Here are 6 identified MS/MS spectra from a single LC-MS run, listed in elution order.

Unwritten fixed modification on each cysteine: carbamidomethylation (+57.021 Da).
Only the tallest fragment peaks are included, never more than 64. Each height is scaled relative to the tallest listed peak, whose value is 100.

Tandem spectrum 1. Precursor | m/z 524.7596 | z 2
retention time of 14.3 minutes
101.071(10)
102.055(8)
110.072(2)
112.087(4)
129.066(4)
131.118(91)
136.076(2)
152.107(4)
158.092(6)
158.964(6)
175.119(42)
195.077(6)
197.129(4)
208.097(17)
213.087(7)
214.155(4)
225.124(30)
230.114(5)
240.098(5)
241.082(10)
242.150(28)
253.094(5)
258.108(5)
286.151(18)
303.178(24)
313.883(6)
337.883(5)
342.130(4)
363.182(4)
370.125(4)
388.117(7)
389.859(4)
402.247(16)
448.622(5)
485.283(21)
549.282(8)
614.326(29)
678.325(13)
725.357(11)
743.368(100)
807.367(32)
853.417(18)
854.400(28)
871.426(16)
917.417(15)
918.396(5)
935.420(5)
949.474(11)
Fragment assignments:
y1: 175.119
y2: 303.178
y3: 402.247
y4: 549.282
y5: 678.325
y6: 807.367
y7: 935.420
b2: 242.150
y1-NH3: 158.092
y2-NH3: 286.151
y4-CH4SO: 485.283
y5-CH4SO: 614.326
y6-CH4SO: 743.368
y7-CH4SO: 871.426
y7-H2O: 917.417
y7-NH3: 918.396
b2-NH3: 225.124
a2: 214.155
imm. Q: 101.071
imm. E: 102.055
imm. R-NH3: 112.087
Peptide candidates:
1. LQEEM[Oxidation]VQR - 99%

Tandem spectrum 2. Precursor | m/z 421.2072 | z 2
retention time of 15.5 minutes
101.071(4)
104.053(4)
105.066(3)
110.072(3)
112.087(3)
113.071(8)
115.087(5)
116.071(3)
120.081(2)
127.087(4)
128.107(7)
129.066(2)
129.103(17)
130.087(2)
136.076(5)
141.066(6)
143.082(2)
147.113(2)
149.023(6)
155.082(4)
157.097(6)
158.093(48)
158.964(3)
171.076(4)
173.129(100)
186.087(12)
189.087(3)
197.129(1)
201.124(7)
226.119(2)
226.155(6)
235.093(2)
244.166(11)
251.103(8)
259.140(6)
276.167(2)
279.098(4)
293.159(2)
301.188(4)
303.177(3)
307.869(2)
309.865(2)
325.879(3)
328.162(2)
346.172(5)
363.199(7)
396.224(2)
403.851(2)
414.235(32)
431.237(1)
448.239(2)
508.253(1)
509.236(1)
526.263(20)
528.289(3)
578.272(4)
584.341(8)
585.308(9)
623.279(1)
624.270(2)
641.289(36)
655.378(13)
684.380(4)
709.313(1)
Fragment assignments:
y2: 276.167
y3: 363.199
y4: 526.263
y5: 641.289
b2: 201.124
y1-NH3: 158.093
y2-NH3: 259.140
y3-NH3: 346.172
y4-H2O: 508.253
y4-NH3: 509.236
y5-H2O: 623.279
a2: 173.129
int(ST-H2O): 171.076
int(ST): 189.087
int(YS): 251.103
int(DY): 279.098
imm. R-NH3: 112.087
imm. Y: 136.076
Peptide candidates:
1. SIDYSTR - 95%
Probable second peptide in the scan: GVVGPQGAR, 2+, precursor 420.74. Ions: b2 157.097, y3 303.177, y4 431.237, y5 528.289, y6 585.308, y7 684.380

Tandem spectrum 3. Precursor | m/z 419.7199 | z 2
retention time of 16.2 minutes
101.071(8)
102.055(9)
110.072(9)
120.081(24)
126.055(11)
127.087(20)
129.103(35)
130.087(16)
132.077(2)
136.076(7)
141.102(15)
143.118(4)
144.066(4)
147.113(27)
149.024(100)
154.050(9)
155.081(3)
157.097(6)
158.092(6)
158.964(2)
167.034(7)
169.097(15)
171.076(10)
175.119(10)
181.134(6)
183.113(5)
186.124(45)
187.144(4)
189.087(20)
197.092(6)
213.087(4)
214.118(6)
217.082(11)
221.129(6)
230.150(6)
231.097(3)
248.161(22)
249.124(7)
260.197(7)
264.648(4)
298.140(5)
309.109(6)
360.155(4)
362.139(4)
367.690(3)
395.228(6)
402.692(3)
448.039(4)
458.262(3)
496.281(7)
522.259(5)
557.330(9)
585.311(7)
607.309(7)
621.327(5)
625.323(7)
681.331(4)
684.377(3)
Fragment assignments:
y1: 147.113
y2: 248.161
y3: 395.228
y4: 496.281
y5: 625.323
b2: 214.118
y1-H2O: 129.103
y1-NH3: 130.087
y2-H2O: 230.150
y5-H2O: 607.309
b2-NH3: 197.092
a2: 186.124
imm. E: 102.055
imm. F: 120.081
Peptide candidates:
1. NVETFTK - 98%

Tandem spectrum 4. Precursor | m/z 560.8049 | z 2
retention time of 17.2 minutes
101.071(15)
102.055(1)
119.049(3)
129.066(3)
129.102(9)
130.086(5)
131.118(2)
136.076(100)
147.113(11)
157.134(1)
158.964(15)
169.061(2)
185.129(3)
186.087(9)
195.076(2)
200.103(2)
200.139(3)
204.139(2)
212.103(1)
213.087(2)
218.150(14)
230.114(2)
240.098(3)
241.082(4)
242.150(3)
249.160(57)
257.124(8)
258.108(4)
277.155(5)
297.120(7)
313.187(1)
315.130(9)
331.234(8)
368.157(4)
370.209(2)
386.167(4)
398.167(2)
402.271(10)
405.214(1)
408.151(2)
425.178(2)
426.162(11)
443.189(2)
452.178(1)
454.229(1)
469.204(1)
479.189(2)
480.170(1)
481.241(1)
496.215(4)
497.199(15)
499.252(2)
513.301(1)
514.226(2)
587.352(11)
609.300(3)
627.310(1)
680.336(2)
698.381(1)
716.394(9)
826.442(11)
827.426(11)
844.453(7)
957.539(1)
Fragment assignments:
y1: 147.113
y2: 218.150
y3: 331.234
y4: 402.271
y6: 587.352
y7: 716.394
y8: 844.453
y9: 957.539
b2: 277.155
b3: 405.214
y1-H2O: 129.102
y1-NH3: 130.086
y2-H2O: 200.139
y5-NH3: 513.301
y7-H2O: 698.381
y8-H2O: 826.442
y8-NH3: 827.426
a2: 249.160
int(AL-CO): 157.134
int(AL): 185.129
int(GQ): 186.087
int(QA): 200.103
int(QE-CO): 230.114
int(QE-H2O): 240.098
int(IQ): 242.150
int(GQA): 257.124
int(QE): 258.108
int(QEG-H2O): 297.120
int(QAL): 313.187
int(QEG): 315.130
int(GQAL): 370.209
int(EGQA): 386.167
int(QEGQ): 443.189
imm. Q: 101.071
imm. E: 102.055
imm. Y: 136.076
Peptide candidates:
1. YIQEGQALAK - 99%

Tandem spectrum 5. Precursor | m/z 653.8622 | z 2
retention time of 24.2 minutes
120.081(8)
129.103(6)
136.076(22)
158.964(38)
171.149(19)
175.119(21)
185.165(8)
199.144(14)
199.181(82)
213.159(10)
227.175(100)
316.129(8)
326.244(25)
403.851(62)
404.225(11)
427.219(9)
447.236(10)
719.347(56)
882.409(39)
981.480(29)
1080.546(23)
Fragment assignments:
y1: 175.119
y7: 981.480
y8: 1080.546
b2: 227.175
b3: 326.244
a2: 199.181
int(IV-CO): 185.165
int(IV): 213.159
Peptide candidates:
1. LIVHQRM[Oxidation]HTR - 85%

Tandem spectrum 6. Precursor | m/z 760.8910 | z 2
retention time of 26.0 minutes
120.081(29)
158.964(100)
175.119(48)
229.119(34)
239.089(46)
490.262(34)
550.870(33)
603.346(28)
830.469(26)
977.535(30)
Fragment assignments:
y1: 175.119
y4: 490.262
y5: 603.346
y7: 830.469
y8: 977.535
b2: 229.119
imm. F: 120.081
Peptide candidates:
1. IDSGGNFQVLLSDR - 90%

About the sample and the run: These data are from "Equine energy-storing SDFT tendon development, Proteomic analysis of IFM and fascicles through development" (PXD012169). Organism(s): Equus caballus. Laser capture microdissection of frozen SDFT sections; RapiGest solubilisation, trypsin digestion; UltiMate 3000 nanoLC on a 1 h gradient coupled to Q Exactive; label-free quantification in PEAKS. Experimental condition: material: superficial digital flexor tendon interfascicular matrix; time: foetus (6-9 months gestation). Digestion protease: trypsin. Instrument | Q Exactive.